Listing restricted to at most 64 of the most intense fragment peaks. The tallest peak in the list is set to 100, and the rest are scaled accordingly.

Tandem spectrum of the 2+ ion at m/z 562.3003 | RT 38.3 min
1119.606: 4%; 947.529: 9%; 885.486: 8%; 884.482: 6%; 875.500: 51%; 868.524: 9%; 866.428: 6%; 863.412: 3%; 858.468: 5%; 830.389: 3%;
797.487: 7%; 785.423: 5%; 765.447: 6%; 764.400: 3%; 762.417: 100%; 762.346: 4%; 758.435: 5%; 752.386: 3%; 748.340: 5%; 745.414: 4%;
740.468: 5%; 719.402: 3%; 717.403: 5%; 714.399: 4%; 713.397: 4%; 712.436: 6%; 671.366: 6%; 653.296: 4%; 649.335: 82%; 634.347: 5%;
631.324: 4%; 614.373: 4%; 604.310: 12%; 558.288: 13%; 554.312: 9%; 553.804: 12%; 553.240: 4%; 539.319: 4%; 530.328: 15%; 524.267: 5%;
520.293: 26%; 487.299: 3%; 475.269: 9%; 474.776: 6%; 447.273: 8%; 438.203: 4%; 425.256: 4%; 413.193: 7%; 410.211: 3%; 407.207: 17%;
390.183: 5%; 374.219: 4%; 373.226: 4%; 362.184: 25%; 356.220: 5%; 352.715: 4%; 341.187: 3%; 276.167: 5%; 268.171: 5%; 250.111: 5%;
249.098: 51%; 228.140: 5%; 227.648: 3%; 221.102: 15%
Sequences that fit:
#1 (pyro)-EHIIELMTR	0.75
Observed mass: 1122.586 Da
Annotated peaks:
1119.606: 4% ?; 947.529: 9% ?; 885.486: 8% ?; 884.482: 6% ?; 875.500: 51% y7; 868.524: 9% ?; 866.428: 6% ?; 863.412: 3% ?; 858.468: 5% y7-NH3; 830.389: 3% ?;
797.487: 7% ?; 785.423: 5% ?; 765.447: 6% ?; 764.400: 3% ?; 762.417: 100% y6; 762.346: 4% ?; 758.435: 5% ?; 752.386: 3% ?; 748.340: 5% ?; 745.414: 4% ?;
740.468: 5% ?; 719.402: 3% ?; 717.403: 5% b6; 714.399: 4% ?; 713.397: 4% ?; 712.436: 6% ?; 671.366: 6% ?; 653.296: 4% ?; 649.335: 82% y5; 634.347: 5% ?;
631.324: 4% y5-H2O; 614.373: 4% ?; 604.310: 12% b5; 558.288: 13% ?; 554.312: 9% ?; 553.804: 12% ?; 553.240: 4% ?; 539.319: 4% ?; 530.328: 15% ?; 524.267: 5% ?;
520.293: 26% y4; 487.299: 3% ?; 475.269: 9% b4; 474.776: 6% ?; 447.273: 8% a4; 438.203: 4% ?; 425.256: 4% ?; 413.193: 7% ?; 410.211: 3% ?; 407.207: 17% y3;
390.183: 5% y3-NH3; 374.219: 4% ?; 373.226: 4% ?; 362.184: 25% b3; 356.220: 5% int. IIE; 352.715: 4% ?; 341.187: 3% ?; 276.167: 5% y2; 268.171: 5% ?; 250.111: 5% ?;
249.098: 51% b2; 228.140: 5% ?; 227.648: 3% ?; 221.102: 15% a2

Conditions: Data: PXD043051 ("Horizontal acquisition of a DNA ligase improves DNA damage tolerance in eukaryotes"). Species: Adineta vaga. Sample details: material: whole animal soluble protein extract. The protease used was trypsin. Mass spectrometer: timsTOF Pro.